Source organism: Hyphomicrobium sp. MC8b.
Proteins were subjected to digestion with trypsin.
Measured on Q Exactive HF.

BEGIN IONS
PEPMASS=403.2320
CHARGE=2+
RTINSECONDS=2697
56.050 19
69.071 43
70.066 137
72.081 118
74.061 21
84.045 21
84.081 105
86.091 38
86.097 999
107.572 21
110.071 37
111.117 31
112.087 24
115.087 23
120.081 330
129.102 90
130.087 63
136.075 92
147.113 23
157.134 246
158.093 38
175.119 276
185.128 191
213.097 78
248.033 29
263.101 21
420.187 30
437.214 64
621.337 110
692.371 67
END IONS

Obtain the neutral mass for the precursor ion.
804.449 Da, obtained as 2 × (m/z − 1.00728).

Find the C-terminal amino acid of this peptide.
R, that is, arginine.

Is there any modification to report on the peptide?
None to report.

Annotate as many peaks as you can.
175.12 [y1 +R] | 437.21 [y3 +FD] | 621.34 [y5 +AI] | 692.37 [y6 +A] | 185.13 [b2 +LA] | 158.09 [y1-17] | 420.19 [y3-17] | 157.13 [a2] | 263.10 [int FD] | 86.10 [imm L/I] | 112.09 [imm R-17] | 120.08 [imm F]

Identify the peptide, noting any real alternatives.
#1 LAAIFDR, 0.90

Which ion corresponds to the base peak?
The ion at m/z 86.097 is imm L/I, corresponding to the immonium ion of leucine or isoleucine.

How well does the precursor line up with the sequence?
m/z calculated: 403.2320. Resulting error: +0.1 ppm.